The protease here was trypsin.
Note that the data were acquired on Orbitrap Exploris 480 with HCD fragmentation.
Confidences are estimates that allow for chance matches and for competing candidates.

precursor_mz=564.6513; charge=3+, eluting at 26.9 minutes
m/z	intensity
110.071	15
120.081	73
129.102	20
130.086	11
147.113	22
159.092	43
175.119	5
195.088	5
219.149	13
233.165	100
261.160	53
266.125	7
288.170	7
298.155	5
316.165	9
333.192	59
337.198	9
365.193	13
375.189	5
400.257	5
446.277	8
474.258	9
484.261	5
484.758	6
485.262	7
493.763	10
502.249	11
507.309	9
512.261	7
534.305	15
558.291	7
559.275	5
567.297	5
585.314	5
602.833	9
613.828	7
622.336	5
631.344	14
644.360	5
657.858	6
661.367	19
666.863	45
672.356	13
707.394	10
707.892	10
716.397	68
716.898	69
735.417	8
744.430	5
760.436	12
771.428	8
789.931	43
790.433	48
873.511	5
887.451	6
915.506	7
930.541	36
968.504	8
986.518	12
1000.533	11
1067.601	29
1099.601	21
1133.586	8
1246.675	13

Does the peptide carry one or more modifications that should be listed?
No reportable modification.

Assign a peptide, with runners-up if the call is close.
* IFVAGHHGLVGSAIWK (99%)

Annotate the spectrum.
{"110.071": "imm H", "120.081": "imm F", "129.102": "y1-H2O", "130.086": "y1-NH3", "147.113": "y1", "159.092": "imm W", "195.088": "int GH", "233.165": "a2", "261.160": "b2", "266.125": "int AGH", "316.165": "y2-NH3", "333.192": "y2", "365.193": "int VAGH", "446.277": "y3", "534.305": "y10^2+", "602.833": "y11^2+", "622.336": "y12-H2O^2+", "631.344": "y12^2+", "657.858": "y13-H2O^2+", "661.367": "y6", "666.863": "y13^2+", "707.394": "y14-H2O^2+", "707.892": "y14-H2O^2+ iso1", "716.397": "y14^2+", "716.898": "y14^2+ iso1", "760.436": "y7", "789.931": "y15^2+", "790.433": "y15^2+ iso1", "930.541": "y9", "1067.601": "y10", "1246.675": "b13"}